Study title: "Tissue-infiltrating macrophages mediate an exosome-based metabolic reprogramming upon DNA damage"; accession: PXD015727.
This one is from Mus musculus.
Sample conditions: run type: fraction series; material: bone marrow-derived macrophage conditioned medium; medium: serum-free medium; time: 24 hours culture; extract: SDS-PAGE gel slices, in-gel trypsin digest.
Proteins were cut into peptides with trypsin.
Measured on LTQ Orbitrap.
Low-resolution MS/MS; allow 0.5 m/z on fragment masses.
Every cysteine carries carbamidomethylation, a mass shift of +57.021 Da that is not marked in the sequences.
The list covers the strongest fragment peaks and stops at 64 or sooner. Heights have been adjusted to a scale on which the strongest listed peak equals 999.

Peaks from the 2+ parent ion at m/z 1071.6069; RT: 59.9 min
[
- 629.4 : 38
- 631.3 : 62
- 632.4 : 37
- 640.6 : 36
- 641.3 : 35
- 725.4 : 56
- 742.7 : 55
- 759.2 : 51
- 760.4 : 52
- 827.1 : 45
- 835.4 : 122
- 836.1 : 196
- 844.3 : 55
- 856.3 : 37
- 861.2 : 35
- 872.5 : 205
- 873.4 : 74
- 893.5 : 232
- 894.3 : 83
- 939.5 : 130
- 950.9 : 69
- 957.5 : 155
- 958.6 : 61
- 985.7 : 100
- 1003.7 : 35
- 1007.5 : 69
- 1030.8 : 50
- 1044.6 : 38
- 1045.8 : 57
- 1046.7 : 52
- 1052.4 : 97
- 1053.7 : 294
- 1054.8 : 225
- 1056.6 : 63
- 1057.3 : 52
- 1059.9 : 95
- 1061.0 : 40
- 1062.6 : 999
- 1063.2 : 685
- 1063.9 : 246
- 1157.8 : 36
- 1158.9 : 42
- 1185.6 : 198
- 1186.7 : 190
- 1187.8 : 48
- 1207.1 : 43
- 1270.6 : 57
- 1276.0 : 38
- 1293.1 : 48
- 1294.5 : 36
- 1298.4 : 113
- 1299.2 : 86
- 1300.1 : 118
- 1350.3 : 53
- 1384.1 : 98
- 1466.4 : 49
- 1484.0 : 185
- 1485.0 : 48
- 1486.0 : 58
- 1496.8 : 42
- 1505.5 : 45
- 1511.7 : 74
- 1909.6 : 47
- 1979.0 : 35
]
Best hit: EIDDSVGKILSLLQNLGISK (0.99)
Mods: none
Bonds covered: 8 of 19
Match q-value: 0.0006
Order taken from the database: E1-D3, S5-V6, G7-K8, L10-S11, L13-Q14, N15-K20
Annotated peaks:
641.3,b(6)-H2O
742.7,y(14)(2+)
835.4,y(16)(2+)
844.3,b(8)
872.5,y(8)
873.4,y(8) 13C
893.5,y(17)(2+)
939.5,b(9)-H2O
957.5,b(9)
958.6,b(9) 13C
985.7,y(9)
1052.4,b(10)-H2O
1053.7,b(10)-NH3
1054.8,b(10)-NH3 13C
1062.6,prec-H2O(2+)
1157.8,b(11)
1185.6,y(11)
1270.6,b(12)
1484.0,y(14)
1485.0,y(14) 13C
1511.7,b(14)
1979.0,b(19)-NH3